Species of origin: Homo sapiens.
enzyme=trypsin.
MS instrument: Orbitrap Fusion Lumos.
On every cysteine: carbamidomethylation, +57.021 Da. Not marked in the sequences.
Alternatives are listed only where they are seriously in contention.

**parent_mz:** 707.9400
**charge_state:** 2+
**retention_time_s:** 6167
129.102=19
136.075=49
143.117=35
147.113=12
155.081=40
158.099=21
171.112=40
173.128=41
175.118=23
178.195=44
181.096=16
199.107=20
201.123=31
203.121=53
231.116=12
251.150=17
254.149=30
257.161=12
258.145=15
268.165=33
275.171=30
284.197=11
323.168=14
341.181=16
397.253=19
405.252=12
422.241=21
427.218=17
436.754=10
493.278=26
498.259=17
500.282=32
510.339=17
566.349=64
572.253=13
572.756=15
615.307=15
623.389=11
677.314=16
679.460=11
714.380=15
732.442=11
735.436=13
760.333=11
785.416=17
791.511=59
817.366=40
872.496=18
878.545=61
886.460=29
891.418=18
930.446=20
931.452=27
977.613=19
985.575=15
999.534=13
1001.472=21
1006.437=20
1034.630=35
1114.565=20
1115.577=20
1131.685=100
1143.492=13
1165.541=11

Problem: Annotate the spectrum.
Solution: y1 +K (147.113), y3 +HI (397.253), y4 +L (510.339), y7 +PLA (791.511), y8 +S (878.545), y9 +V (977.613), y10 +G (1034.630), y11 +P (1131.685), y11++ (566.349), b2 +GI (171.112), b3 +L (284.197), y1-H2O (129.102), a2 (143.117), internal PGV (254.149), internal LPG (268.165), internal PGVS (341.181)

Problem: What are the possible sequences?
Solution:
#1 GILPGVSPLALHIK | 0.99

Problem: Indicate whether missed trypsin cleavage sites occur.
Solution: No site was missed.

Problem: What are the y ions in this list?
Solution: y1, y3, y4, y7, y8, y9, y10 and y11.